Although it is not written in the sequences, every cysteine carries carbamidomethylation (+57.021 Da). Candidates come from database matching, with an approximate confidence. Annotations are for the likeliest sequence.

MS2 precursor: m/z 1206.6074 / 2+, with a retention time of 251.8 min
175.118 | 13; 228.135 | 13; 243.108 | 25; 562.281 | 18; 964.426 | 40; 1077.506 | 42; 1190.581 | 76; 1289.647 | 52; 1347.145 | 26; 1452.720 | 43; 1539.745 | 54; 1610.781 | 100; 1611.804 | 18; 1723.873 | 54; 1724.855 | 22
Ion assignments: y5 at 562.28, y9 at 964.43, y10 at 1077.51, y11 at 1190.58, y12 at 1289.65, y13 at 1452.72, y14 at 1539.75, y15 at 1610.78, y16 at 1723.87, internal-LN at 228.14, internal-NQ at 243.11
Peptide: FLNQWLASYVLLDDTASQEAK, 0.90
Molecular formula: C110H166N26O35; Calculated mass: 2411.2009 Da; Precursor mass error: -0.3 ppm; Matched intensity: 87%; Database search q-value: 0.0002; Precursor neutral mass: 2411.200 Da; Residues whose order the peaks leave open: F1-W5, D13-A16, S17-K21

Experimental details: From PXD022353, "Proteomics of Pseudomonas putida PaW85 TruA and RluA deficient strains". The origin of the sample is Pseudomonas putida KT2440. The sample: strain: PaW85 (KT2440 isogenic); material: whole cells; genotype: rluA deletion; medium: M9 glucose + casamino acids; time: mid-log phase. Proteins were proteolysed with trypsin. Spectrometer: LTQ Orbitrap XL.